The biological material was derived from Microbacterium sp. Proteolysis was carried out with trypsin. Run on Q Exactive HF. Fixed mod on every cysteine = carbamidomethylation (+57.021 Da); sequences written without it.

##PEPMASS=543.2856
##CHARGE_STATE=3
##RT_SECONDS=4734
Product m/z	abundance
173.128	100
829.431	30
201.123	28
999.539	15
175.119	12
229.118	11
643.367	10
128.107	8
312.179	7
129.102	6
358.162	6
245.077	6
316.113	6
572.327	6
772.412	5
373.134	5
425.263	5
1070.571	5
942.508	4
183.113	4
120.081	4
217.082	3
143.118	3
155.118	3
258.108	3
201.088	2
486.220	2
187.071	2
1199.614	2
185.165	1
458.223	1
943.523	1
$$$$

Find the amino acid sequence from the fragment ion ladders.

With m/z 543.2856 and charge 3+, the precursor has a neutral mass of 1626.835 Da.

y ions: C-terminus first, starting mass water plus a proton (19.018):
y1 175.119: +156.101 = R
y2 312.179: +137.060 = H
y3 425.263: +113.084 = L/I
y4 572.327: +147.064 = F
y5 643.367: +71.040 = A
y6 772.412: +129.045 = E
y7 829.431: +57.019 = G
y8 942.508: +113.077 = L/I
y9 999.539: +57.031 = G
y10 1070.571: +71.032 = A
y11 1199.614: +129.043 = E
End of the y ladder to MH+: 428.23 = residues not identified by this step

Partial sequence: [gap 428.23]EAGLGEAFLHR. Read L as L or I.

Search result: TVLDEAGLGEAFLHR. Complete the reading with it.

Gap 428.23 -> TVLD (428.227)
Peptide mass: 1626.837 Da (calculated).

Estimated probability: 0.99
Matched peaks: 173.128 is a(2) | 829.431 is y(7) | 201.123 is b(2) | 999.539 is y(9) | 175.119 is y(1) | 229.118 is int. LD | 643.367 is y(5) | 312.179 is y(2) | 358.162 is int. LDE | 245.077 is int. DE | 316.113 is int. DEA | 572.327 is y(4) | 772.412 is y(6) | 373.134 is int. DEAG | 425.263 is y(3) | 1070.571 is y(10) | 942.508 is y(8) | 183.113 is b(2)-18 | 120.081 is immonium F | 217.082 is int. DE-28 | 258.108 is int. EAG | 201.088 is int. EA | 187.071 is int. GE | 1199.614 is y(11)